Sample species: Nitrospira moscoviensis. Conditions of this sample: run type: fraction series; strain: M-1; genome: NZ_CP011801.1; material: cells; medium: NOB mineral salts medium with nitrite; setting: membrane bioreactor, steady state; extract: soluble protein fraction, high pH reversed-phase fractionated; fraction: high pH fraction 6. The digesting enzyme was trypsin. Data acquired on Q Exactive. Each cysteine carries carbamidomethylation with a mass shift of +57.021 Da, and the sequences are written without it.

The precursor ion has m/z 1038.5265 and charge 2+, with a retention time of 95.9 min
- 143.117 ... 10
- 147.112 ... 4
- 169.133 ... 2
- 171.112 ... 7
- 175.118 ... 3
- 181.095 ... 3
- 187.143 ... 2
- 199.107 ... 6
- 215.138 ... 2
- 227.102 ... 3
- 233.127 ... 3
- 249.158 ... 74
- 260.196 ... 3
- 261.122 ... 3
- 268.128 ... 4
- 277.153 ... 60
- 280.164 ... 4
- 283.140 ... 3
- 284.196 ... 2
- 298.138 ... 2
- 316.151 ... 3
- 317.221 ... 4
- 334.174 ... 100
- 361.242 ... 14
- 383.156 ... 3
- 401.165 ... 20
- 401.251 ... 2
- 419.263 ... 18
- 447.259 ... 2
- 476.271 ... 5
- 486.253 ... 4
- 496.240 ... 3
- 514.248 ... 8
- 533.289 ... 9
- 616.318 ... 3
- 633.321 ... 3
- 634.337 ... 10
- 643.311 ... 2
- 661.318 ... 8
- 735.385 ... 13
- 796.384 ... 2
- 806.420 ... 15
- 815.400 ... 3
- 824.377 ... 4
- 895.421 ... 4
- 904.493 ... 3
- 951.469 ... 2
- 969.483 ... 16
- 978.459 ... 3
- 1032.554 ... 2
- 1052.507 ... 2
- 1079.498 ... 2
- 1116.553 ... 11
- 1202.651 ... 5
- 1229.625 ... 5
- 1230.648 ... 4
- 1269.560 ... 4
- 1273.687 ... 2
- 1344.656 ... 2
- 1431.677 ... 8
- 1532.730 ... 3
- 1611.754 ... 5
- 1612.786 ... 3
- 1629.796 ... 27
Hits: {"YIGIPTSDLFYATTGN(deam)TLK": "confident, 99%"}
Formula: C96H146N20O31; Calculated monoisotopic mass: 2075.0463 Da; Precursor error: -3.8 ppm; Intensity explained: 83%; Bonds covered: 17 of 18; Protein's organism: Nitrospira moscoviensis; Neutral mass: 2075.038 Da; Order not shown by the fragments: Y1-I2
Interpreted peaks: 143.117 [int(IG-CO)] | 147.112 [y1] | 171.112 [int(IG)] | 181.095 [int(PT-H2O)] | 187.143 [int(TL-CO)] | 199.107 [int(PT)] | 215.138 [int(TL)] | 249.158 [a2] | 260.196 [y2] | 277.153 [b2] | 284.196 [int(IGI)] | 298.138 [int(SDL-H2O)] | 316.151 [int(SDL)] | 334.174 [b3] | 361.242 [y3] | 401.165 [int(PTSD)] | 419.263 [a4] | 447.259 [b4] | 476.271 [y4] | 514.248 [int(PTSDL)] | 533.289 [y5] | 634.337 [y6] | 661.318 [int(PTSDLF)] | 735.385 [y7] | 806.420 [y8] | 815.400 [y15++] | 951.469 [y9-H2O] | 969.483 [y9] | 1116.553 [y10] | 1229.625 [y11] | 1344.656 [y12] | 1431.677 [y13] | 1532.730 [y14] | 1629.796 [y15]